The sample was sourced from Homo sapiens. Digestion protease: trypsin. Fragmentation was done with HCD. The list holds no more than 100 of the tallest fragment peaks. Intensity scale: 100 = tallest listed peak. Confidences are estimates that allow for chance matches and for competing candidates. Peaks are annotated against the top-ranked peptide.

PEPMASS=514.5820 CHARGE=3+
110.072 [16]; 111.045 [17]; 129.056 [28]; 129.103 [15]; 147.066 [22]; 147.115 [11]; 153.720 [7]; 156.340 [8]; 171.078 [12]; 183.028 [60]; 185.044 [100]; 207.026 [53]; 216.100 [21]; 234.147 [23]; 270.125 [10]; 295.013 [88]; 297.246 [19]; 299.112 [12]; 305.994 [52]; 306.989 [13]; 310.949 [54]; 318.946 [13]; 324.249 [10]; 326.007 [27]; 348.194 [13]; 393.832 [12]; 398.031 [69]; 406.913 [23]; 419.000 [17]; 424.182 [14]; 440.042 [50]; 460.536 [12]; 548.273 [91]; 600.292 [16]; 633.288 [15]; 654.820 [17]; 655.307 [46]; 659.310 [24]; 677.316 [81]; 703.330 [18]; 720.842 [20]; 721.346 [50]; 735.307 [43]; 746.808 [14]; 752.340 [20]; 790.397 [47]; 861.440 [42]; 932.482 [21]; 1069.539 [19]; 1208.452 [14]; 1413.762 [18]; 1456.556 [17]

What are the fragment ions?
147.115 y1; 234.147 y2; 348.194 y3; 548.273 y5; 677.316 y6; 790.397 y7; 861.440 y8; 932.482 y9; 1069.539 y10; 720.842 y13^2; 216.100 b2; 752.340 b7; 129.103 y1-H2O; 659.310 y6-H2O; 654.820 y12-H2O^2; 655.307 y12-NH3^2; 735.307 b7-NH3; 110.072 imm(H)

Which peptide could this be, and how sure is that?
TNQEHAALEAENSK - very high

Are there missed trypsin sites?
Missed sites: 0.

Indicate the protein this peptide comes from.
Centromere protein F (CENPF, P49454), residues 2350 to 2363.

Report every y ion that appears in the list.
y1, y2, y3, y5, y6, y7, y8, y9, y10 and y13.